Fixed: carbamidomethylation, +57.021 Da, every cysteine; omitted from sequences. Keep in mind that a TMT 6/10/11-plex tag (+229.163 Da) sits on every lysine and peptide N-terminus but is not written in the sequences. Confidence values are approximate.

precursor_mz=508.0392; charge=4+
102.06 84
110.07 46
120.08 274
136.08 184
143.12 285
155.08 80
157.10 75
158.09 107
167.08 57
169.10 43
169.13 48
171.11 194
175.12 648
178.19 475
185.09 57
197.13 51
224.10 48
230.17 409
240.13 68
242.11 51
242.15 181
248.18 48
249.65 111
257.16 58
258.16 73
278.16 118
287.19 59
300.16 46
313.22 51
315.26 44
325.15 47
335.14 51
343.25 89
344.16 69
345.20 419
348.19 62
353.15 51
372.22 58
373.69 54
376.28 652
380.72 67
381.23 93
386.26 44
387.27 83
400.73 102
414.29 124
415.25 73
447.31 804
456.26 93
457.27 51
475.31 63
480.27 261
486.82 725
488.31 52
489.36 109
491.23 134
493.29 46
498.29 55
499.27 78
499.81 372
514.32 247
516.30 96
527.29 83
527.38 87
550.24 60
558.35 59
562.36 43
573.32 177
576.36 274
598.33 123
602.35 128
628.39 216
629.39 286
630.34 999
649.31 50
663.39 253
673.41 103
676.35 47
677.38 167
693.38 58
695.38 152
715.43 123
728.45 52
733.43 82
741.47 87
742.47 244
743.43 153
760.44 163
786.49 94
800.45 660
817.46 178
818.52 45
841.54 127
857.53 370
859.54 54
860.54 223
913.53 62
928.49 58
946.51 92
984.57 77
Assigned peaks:
  102.06 Imm-E
  224.10 int(GPS-H2O)
  230.17 cleaved tag
  242.11 int(GPS)
  242.15 int(GLA)
  287.19 b1
  300.16 int(AVE)
  376.28 y1
  380.72 y5^2
  415.25 b3
  447.31 y2
  488.31 a4
  498.29 b4-H2O
  516.30 b4
  558.35 y3-H2O
  573.32 b5
  576.36 y3
  602.35 a6
  630.34 b6
  663.39 y4
  715.43 a7
  743.43 b7
  760.44 y5
  800.45 b8
  817.46 y6
  913.53 b9
  928.49 y7-H2O
  946.51 y7
  984.57 b10
Candidate sequences:
1. GAGTGGLGLAVEGPSEAK [0.99]
PTMs: only the fixed ones
Formula: C82[13C]8H151N21[15N]2O29
Mass error: +1.0 ppm
Backbone bonds with an ion: 16 of 17
Species: Homo sapiens
Precursor neutral mass: 2028.128 Da
Order not shown by the fragments: A2-G3

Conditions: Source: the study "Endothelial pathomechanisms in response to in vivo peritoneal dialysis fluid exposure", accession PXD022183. Derived from Homo sapiens. Enzyme used for proteolysis: trypsin. Instrument: Q Exactive (fragmentation by HCD).